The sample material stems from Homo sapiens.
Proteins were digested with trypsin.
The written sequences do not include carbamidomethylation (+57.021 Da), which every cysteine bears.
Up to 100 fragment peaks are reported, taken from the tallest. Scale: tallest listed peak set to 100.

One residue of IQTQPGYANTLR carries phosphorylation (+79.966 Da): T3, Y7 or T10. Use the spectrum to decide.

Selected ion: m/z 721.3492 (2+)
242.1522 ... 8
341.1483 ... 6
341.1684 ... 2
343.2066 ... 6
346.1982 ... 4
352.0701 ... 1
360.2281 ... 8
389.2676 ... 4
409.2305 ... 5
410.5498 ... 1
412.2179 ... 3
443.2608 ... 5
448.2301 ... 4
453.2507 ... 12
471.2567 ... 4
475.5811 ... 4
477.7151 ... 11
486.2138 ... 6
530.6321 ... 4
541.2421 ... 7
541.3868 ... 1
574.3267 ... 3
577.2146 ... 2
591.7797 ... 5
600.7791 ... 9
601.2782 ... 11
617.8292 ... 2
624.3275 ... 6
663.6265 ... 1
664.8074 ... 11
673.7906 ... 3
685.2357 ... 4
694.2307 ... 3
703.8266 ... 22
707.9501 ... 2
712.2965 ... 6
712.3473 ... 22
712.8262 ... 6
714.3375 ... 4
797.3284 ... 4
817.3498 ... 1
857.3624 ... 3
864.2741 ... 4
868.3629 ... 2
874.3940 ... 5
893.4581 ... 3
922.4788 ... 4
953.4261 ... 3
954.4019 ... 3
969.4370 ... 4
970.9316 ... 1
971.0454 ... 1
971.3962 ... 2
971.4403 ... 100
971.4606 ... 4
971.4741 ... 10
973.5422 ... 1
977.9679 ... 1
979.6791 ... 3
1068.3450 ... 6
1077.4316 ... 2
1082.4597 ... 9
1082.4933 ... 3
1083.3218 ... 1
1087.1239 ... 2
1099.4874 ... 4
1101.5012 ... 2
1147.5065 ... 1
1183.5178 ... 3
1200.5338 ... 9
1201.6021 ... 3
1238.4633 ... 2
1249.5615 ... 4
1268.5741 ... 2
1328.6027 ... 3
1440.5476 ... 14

Evidence: y5 at 574.3267 and b7 at 868.3629. Fits Y7. Does not fit T10. Ion(s) y8 2+ at 486.2138, y7 at 874.3940 and y8 at 971.4403: match for Y7, no match for T3. Modified at Y7: IQTQPGY[+79.9663]ANTLR.

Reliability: 0.99
Identified fragments:
m/z 242.15: b2
m/z 443.26: a4
m/z 453.25: b4-H2O
m/z 471.26: b4
m/z 477.72: y8-NH3 2+
m/z 486.21: y8 2+
m/z 541.24: y9-H2O 2+
m/z 574.33: y5
m/z 591.78: y10-H2O 2+
m/z 600.78: y10 2+
m/z 601.28: y10 2+ iso1
m/z 664.81: y11 2+
m/z 712.35: precursor-H2O 2+
m/z 712.83: precursor-NH3 2+
m/z 817.35: y6
m/z 857.36: y7-NH3
m/z 868.36: b7
m/z 874.39: y7
m/z 953.43: y8-H2O
m/z 954.40: y8-NH3
m/z 971.44: y8
m/z 1082.46: y9-NH3
m/z 1099.49: y9
m/z 1183.52: y10-NH3
m/z 1200.53: y10
m/z 1249.56: b11-H2O
m/z 1328.60: y11